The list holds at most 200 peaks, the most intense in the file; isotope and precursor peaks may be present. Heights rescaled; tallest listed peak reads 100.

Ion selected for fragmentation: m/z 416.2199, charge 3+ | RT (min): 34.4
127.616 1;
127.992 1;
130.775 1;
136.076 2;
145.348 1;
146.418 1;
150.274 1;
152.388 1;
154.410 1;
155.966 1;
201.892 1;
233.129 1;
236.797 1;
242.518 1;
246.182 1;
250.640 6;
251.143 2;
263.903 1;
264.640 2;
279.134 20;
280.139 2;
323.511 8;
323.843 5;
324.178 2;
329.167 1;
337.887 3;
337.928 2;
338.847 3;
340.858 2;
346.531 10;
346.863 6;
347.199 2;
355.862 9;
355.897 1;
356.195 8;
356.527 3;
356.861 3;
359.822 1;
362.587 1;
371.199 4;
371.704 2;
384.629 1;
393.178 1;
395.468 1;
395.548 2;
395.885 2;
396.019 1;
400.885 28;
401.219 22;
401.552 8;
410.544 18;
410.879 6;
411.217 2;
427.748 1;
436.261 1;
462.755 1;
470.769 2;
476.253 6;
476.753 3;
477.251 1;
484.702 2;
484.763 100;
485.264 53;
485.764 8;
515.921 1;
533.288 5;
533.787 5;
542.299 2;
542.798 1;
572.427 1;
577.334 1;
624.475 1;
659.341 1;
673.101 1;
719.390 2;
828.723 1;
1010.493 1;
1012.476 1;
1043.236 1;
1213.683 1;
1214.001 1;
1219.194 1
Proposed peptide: YRAHGRINPY
Estimated probability: 0.99
Other candidates: none in contention
Modified residues: none
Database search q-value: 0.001
Taxon: Homo sapiens
Observed mass: 1245.638 Da
Order not shown by the fragments: R2-H4, G5-R6
Peak labels: 136.076 [Y immonium] | 264.640 [b4++] | 279.134 [y2] | 280.139 [y2 M+1] | 371.199 [b6++] | 371.704 [b6++ M+1] | 393.178 [y3] | 410.544 [prec-NH3+++] | 410.879 [prec-NH3+++ M+1] | 427.748 [b7++] | 476.253 [b8-NH3++] | 476.753 [b8-NH3++ M+1] | 477.251 [b8-NH3++ M+2] | 484.763 [b8++] | 485.264 [b8++ M+1] | 485.764 [b8++ M+2] | 533.288 [b9++] | 533.787 [b9++ M+1] | 542.299 [y9++] | 542.798 [y9++ M+1] | 719.390 [y6]

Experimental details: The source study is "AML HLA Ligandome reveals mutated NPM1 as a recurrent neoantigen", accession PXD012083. This sample is of Homo sapiens origin. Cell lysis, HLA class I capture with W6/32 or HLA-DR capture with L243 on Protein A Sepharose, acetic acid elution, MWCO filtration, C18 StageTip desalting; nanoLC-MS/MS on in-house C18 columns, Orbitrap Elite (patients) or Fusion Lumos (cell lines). The sample: material: peripheral blood mononuclear cells; clinical group: acute myeloid leukemia; extract: HLA-bound peptides (immunoprecipitation). Digestion protocol: none (no protease). Peptide fragmentation: CID.